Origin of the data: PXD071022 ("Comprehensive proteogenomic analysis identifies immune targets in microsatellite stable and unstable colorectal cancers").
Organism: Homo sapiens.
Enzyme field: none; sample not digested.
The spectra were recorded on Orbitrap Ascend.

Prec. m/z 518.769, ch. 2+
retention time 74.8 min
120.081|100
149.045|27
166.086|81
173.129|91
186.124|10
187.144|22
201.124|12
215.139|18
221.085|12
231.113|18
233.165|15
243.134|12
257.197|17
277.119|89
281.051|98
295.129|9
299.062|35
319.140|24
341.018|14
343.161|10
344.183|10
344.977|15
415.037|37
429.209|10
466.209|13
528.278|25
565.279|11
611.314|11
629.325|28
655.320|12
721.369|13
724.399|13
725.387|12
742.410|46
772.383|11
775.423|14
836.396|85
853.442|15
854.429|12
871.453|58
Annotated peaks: 166.09 -> y1; 295.13 -> y2; 186.12 -> b2; 429.21 -> b4; 528.28 -> b5; 629.33 -> b6; 742.41 -> b7; 871.45 -> b8; 277.12 -> y2-H2O; 611.31 -> b6-H2O; 724.40 -> b7-H2O; 725.39 -> b7-NH3; 853.44 -> b8-H2O; 854.43 -> b8-NH3; 187.14 -> int(TL-CO); 215.14 -> int(TL); 243.13 -> int(LE); 343.16 -> int(NEV); 344.18 -> int(TLE); 120.08 -> immonium F
Peptide matches:
#1 GKNEVTLEF	confident
Mods: none | Share of listed intensity explained: 51% | Cleavages seen: 6 of 8 | Protein match: FACT complex subunit SSRP1 (SSRP1, Q08945) | Protein positions: 142-150
Likely also present: TVDGVVFHY [z=2] - 201.12 -> b2; 319.14 -> y2; 466.21 -> y3; 565.28 -> y4; 721.37 -> y6; 836.40 -> y7